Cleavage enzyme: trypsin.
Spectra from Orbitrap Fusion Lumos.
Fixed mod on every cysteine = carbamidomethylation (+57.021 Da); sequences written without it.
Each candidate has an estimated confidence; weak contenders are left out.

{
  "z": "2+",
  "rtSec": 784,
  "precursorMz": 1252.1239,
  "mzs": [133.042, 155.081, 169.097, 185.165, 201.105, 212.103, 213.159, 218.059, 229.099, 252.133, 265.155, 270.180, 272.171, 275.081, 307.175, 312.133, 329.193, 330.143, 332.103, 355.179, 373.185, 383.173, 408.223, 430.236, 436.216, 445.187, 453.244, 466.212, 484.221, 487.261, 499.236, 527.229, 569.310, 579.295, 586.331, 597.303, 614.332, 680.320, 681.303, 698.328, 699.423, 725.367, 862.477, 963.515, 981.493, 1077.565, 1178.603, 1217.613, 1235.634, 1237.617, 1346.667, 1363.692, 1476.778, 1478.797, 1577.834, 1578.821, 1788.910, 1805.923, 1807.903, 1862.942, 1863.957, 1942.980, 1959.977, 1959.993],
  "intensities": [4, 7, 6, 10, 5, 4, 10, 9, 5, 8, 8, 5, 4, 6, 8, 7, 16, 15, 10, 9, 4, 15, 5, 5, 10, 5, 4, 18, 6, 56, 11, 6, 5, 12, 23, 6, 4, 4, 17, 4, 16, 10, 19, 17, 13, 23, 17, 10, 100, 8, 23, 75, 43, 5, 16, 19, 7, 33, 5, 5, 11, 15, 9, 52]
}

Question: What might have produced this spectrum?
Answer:
1) VLGCNPGPMTLQGTNTYLVGTGPR [0.99]

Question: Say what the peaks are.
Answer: [(133.042, "immonium C(cam)"), (155.081, "int PG"), (185.165, "a2"), (201.105, "int PM-CO"), (212.103, "int NP"), (213.159, "b2"), (218.059, "int GC"), (229.099, "int PM"), (252.133, "int PGP"), (270.180, "b3"), (272.171, "y2"), (275.081, "int CN"), (329.193, "y3"), (332.103, "int GCN"), (383.173, "int PGPM"), (430.236, "y4"), (445.187, "int LGCN"), (484.221, "int PGPMT"), (487.261, "y5"), (527.229, "b5-NH3"), (586.331, "y6"), (597.303, "int PGPMTL"), (680.320, "b7-H2O"), (681.303, "b7-NH3"), (698.328, "b7"), (862.477, "y8"), (963.515, "y9"), (1077.565, "y10"), (1178.603, "y11"), (1217.613, "y12-H2O"), (1235.634, "y12"), (1346.667, "y13-NH3"), (1363.692, "y13"), (1476.778, "y14"), (1577.834, "y15"), (1805.923, "y17"), (1862.942, "y18"), (1863.957, "y18 isotope"), (1942.980, "y19-NH3"), (1959.993, "y19")]